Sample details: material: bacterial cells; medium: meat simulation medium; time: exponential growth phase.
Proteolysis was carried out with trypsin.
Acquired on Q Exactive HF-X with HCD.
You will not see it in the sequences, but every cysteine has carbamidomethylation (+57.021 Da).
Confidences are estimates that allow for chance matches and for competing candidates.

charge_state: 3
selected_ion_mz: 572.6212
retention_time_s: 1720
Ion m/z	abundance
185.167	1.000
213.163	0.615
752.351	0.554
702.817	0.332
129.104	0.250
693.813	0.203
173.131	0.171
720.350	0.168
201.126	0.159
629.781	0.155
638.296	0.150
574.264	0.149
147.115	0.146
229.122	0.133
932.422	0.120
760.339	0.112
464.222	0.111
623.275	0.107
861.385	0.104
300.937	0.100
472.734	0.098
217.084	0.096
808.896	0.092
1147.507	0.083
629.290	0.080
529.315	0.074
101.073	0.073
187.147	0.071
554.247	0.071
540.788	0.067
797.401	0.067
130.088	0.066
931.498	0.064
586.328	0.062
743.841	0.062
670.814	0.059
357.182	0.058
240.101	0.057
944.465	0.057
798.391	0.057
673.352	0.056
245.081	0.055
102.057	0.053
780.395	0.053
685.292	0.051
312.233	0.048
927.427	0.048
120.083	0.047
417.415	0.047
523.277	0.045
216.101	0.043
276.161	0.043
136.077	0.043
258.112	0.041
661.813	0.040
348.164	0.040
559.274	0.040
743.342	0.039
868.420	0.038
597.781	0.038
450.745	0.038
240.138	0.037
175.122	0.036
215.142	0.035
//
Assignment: VLVEQSQATHAEM(+15.99)EK
Estimated probability: 0.99
Modified residues: oxidation on M13 | Explained intensity: 72% | Cleavages seen: 11 of 14 | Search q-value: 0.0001 | Source protein: NlpC/P60 family protein (RAK27_03750, A0AAW9JR37) | Location: 71-85 | Precursor neutral mass: 1714.842 Da | Residues the ladder does not order: S6-Q7, A11-M13
Ion assignments:
y1 147.12
y2 276.16
y5 623.28
y6 760.34
y7 861.39
y8 932.42
y10 2+ 574.26
y11 2+ 638.30
y12 2+ 702.82
y13 2+ 752.35
y14 2+ 808.90
b2 213.16
b3 312.23
y1-H2O 129.10
y1-NH3 130.09
y11-H2O 2+ 629.29
y11-NH3 2+ 629.78
y12-CH4SO 2+ 670.81
y12-H2O 2+ 693.81
y13-CH4SO 2+ 720.35
y13-H2O 2+ 743.34
y13-NH3 2+ 743.84
a2 185.17
internal VE-CO 201.13
internal QS 216.10
internal VE 229.12
internal EQ-H2O 240.10
internal EQ 258.11
internal VEQ 357.18
immonium Q 101.07
immonium E 102.06